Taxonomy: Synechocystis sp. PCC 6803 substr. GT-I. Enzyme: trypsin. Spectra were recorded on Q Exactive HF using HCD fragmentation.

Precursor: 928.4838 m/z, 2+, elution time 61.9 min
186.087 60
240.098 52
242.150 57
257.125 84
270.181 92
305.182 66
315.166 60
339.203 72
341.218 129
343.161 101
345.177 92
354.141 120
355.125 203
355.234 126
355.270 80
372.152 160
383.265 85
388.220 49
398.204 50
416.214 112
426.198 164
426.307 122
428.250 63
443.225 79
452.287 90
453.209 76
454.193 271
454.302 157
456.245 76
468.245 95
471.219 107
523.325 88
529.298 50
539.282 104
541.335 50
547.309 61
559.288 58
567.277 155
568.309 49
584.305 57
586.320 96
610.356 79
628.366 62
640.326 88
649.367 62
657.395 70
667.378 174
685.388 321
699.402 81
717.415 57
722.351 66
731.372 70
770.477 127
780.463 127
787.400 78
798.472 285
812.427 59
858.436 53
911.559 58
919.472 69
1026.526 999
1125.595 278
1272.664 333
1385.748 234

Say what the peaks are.
y3	305.182
y4	468.245
y5	539.282
y6	640.326
y7	787.400
y8	858.436
y10	1026.526
y11	1125.595
y12	1272.664
y13	1385.748
b2	186.087
b3	257.125
b4	372.152
b5	471.219
b6	584.305
b7	731.372
b3-NH3	240.098
b4-H2O	354.141
b4-NH3	355.125
b5-H2O	453.209
b5-NH3	454.193
b6-NH3	567.277
b8-H2O	812.427
a5	443.225
p-H2O++	919.472
internal VPAA	339.203
internal GADV	343.161
internal PAAFTA	559.288

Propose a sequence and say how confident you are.
QGADVLFVPAAFTAYTGK
How sure: near certain, 99%

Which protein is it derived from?
Deaminated glutathione amidase (sll0601, P55175), residues 173 to 190.

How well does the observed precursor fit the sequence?
With a calculated m/z of 928.4831, the error comes to +0.8 ppm.

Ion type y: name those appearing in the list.
y3, y4, y5, y6, y7, y8, y10, y11, y12 and y13.

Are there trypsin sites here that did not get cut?
The peptide contains none.